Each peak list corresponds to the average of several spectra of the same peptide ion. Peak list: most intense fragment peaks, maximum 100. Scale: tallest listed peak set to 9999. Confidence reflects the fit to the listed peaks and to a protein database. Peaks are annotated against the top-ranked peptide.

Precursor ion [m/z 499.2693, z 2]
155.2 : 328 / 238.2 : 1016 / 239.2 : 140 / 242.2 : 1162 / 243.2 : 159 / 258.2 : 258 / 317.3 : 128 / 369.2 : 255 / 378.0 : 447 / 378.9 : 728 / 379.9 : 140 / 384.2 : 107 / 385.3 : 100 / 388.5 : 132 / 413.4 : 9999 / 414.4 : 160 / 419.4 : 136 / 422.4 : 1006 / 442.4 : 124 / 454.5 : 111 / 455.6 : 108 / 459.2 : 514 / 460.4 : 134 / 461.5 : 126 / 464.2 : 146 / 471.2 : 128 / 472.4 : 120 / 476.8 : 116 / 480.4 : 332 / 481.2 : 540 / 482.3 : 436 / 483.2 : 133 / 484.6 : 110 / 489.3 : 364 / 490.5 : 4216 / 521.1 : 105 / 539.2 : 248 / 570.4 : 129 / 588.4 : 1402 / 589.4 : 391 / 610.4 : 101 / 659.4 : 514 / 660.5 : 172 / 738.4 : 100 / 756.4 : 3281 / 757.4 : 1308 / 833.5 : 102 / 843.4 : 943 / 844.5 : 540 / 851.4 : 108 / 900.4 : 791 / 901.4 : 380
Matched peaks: 413.4 y9-H2O²⁺, 490.5 parent-H2O²⁺, 756.4 y8, 588.4 y6, 757.4 y8 iso1, 242.2 b3 or y2-H2O, 422.4 y9²⁺, 843.4 y9, 900.4 y10, 378.9 y8²⁺, 844.5 y9 iso1, 459.2 y5, 659.4 y7, 589.4 y6 iso1, 901.4 y10 iso1, 155.2 b2, 539.2 b6, 660.5 y7 iso1, 460.4 y5 iso1
Candidate sequences:
- PGSPAEAAGLK	0.99
Modified residues: none
Theoretical neutral mass: 996.5240 Da
Backbone bonds with an ion: 6 of 10
Order not fixed by the main ion series: A7-K11

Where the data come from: Material from Rattus norvegicus was analysed. Acquired with CID fragmentation. MS2 resolution: low (0.5 m/z tolerance).